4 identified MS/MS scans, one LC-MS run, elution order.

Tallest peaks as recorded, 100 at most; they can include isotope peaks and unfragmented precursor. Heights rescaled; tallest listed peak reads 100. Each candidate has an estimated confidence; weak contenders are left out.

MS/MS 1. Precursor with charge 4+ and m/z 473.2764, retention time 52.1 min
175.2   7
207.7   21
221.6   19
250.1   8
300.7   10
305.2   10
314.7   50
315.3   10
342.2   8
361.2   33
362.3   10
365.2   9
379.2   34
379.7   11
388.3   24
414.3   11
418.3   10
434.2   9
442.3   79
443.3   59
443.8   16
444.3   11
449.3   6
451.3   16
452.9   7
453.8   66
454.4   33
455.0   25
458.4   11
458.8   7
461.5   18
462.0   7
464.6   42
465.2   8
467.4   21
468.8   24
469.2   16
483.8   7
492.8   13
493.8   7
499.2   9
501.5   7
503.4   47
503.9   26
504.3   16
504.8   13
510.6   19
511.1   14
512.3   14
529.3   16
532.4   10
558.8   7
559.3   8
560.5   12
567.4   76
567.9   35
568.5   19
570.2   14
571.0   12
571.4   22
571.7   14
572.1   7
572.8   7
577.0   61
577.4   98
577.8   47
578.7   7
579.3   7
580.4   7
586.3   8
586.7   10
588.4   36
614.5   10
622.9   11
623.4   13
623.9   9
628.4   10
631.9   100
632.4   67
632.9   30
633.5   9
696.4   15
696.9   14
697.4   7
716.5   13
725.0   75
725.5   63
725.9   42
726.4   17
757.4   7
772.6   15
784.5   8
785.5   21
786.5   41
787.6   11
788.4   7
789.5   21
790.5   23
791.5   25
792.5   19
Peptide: [TMTpro]-HGEEQVK[TMTpro]IWR
Certainty: secure
Elemental formula: C73[13C]14H138N20[15N]4O22; Protein: Phosphoglycerate mutase (PGAM2, G7MLE5); Precursor neutral mass: 1889.076 Da
Fragment annotation:
631.9: y7^2
442.3: b1
567.4: y6^2
725.0: y9^2
314.7: b3^2
503.4: y5^2
361.2: y2
696.4: y8^2
492.8: b6^2
414.3: a1
362.3: y2 13C
628.4: b3
499.2: b2
757.4: b4
175.2: y1

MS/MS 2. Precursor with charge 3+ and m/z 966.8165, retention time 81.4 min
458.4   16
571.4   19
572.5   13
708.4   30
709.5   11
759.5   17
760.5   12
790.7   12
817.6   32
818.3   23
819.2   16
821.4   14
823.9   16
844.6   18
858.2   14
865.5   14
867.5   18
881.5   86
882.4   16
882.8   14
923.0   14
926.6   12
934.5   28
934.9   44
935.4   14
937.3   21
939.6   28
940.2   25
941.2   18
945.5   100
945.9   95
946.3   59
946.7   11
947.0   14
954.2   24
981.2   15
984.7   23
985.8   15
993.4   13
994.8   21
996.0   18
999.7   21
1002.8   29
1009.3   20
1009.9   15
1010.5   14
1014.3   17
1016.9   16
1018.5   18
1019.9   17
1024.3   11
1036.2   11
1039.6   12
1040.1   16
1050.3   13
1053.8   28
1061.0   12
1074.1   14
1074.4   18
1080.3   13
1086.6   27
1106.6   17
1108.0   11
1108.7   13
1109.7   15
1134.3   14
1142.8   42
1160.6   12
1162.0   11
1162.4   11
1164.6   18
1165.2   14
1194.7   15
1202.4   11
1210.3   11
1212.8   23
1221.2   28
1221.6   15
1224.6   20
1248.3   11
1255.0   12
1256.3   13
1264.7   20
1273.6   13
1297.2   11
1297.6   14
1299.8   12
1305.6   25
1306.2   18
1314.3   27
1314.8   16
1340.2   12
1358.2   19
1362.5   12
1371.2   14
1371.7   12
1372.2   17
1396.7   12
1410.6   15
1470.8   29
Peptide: [TMTpro]-TM[Oxidation]EAQPYSTVGNSNNYLHLSVPR
Certainty: secure
Elemental formula: C119[13C]7H197N33[15N]2O41S; Precursor neutral mass: 2897.428 Da
Fragment annotation:
881.5: b5
708.4: y6
1470.8: y13
1221.2: b19^2
1314.3: b21^2
984.7: y8
1212.8: y10
1264.7: b20^2
571.4: y5
1164.6: b18^2 or y21-H2O^2
458.4: y4
882.4: b5 13C
985.8: y8 13C
1039.6: b16^2
1299.8: y11
709.5: y6 13C

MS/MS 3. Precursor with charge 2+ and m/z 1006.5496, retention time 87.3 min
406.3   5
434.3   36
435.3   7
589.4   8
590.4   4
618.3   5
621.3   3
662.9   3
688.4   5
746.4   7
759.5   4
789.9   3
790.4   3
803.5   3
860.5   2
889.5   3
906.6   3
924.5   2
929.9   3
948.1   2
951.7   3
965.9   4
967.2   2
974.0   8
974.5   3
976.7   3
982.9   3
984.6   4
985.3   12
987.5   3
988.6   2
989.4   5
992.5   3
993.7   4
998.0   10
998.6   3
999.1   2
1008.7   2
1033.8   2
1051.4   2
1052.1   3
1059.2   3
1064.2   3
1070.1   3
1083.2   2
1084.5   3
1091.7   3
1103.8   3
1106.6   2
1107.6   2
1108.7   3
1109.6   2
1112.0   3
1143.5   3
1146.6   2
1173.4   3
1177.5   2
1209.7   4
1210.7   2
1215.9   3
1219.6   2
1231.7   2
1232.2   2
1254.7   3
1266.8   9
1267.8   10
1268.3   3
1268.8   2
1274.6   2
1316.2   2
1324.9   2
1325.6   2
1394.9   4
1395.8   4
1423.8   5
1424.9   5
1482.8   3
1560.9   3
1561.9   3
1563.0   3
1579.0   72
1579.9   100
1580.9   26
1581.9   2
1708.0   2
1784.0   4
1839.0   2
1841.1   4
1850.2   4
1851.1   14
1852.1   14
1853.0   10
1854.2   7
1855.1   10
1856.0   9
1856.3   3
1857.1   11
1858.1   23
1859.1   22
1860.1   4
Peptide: [TMTpro]-EPSQGTTTFAVTSILR
Certainty: secure
Elemental formula: C82[13C]7H147N21[15N]2O29; Precursor neutral mass: 2011.085 Da
Fragment annotation:
1579.0: y15
434.3: b1
1266.8: y12
589.4: y5
746.4: b4
435.3: b1 13C
1424.9: b11 13C
406.3: a1
1423.8: b11
618.3: b3
688.4: y6
1395.8: a11
759.5: y7
1394.9: y13
1209.7: y11
906.6: y8
1108.7: y10
987.5: b7-H2O
803.5: b5
1560.9: y15-H2O
789.9: y15^2
1091.7: y10-NH3
1210.7: y11 13C
1109.6: y10 13C
1708.0: b14-NH3
1106.6: b8

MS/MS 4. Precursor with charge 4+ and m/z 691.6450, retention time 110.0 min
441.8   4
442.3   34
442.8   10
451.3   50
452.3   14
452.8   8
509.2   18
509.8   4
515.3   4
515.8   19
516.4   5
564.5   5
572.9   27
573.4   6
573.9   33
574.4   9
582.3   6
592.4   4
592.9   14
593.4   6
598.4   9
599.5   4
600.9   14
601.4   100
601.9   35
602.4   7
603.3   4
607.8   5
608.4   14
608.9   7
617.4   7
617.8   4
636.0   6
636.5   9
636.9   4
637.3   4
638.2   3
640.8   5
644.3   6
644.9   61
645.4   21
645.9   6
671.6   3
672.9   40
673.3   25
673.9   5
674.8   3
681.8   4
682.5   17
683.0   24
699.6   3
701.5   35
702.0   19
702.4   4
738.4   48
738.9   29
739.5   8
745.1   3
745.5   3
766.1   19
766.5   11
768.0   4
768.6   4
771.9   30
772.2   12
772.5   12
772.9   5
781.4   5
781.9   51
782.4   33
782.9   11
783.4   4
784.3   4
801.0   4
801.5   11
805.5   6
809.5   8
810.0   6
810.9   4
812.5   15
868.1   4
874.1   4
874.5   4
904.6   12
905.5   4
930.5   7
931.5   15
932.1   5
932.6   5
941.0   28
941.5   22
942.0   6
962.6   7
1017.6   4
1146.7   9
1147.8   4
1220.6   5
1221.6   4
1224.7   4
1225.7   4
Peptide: [TMTpro]-ELEEVLESELSGNFK[TMTpro]K[TMTpro]
Certainty: secure
Elemental formula: C105[13C]21H206N22[15N]6O39; Precursor neutral mass: 2762.551 Da
Fragment annotation:
601.4: y5^2
644.9: y6^2
781.9: b11^2
451.3: y1
738.4: b10^2
672.9: b9-H2O^2
701.5: y7^2
442.3: y2^2
573.9: b7^2
941.0: b14^2
572.9: y4^2
515.8: y3^2
766.1: y8^2
608.4: b8-H2O^2
452.3: y1 13C
904.6: b5
1146.7: b7
809.5: y9^2
805.5: b4
874.1: y10^2
1017.6: b6
905.5: b5 13C
1147.8: b7 13C

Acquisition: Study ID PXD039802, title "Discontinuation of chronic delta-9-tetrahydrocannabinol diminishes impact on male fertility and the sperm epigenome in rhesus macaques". The biological material was derived from Macaca mulatta. Sample conditions: run type: fraction series; material: seminal fluid; mixed conditions: pre-THC, moderate THC, heavy THC and post-discontinuation samples plus pooled reference. The sample was digested using trypsin. Data acquired on Orbitrap Fusion. Fragment tolerance: 0.5 m/z.